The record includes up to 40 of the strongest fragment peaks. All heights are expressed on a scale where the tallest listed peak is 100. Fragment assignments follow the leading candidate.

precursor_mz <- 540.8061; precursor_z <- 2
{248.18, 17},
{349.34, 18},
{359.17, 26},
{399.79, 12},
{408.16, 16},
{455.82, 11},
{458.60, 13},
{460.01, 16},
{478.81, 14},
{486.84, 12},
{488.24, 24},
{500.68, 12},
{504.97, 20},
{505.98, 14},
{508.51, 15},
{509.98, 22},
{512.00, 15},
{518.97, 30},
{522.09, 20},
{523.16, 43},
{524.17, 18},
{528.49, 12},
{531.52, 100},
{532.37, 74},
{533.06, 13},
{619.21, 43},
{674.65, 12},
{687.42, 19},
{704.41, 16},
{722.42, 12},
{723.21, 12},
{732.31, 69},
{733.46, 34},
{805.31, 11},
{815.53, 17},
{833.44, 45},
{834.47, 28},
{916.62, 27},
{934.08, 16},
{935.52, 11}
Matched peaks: 248.18 [y2]; 349.34 [y3]; 722.42 [y6]; 359.17 [b3]; 619.21 [b5]; 732.31 [b6]; 833.44 [b7]; 815.53 [b7-H2O]; 916.62 [b8-H2O]; 704.41 [y6-H2O or a6]; 531.52 [prec-H2O++]; 733.46 [b6 isotope]; 834.47 [b7 isotope]
Proposed peptides:
1) RSDLFITTK (confidence 0.98)
Modifications: none | Share of listed intensity explained: 47% | Bond coverage: 4 of 8 | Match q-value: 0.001 | Neutral mass: 1079.598 Da | Residues whose order the peaks leave open: R1-D3, L4-F5, T8-K9

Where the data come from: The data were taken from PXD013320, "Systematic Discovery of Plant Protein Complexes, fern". The material is from Ceratopteris richardii. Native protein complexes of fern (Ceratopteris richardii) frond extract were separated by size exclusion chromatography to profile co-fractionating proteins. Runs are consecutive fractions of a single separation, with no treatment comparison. The sample: run type: fraction series; material: frond extract; extract: native extract, size exclusion chromatography. For digestion, trypsin was used. These spectra were measured on Orbitrap Fusion. MS2 resolution: low (0.5 m/z tolerance).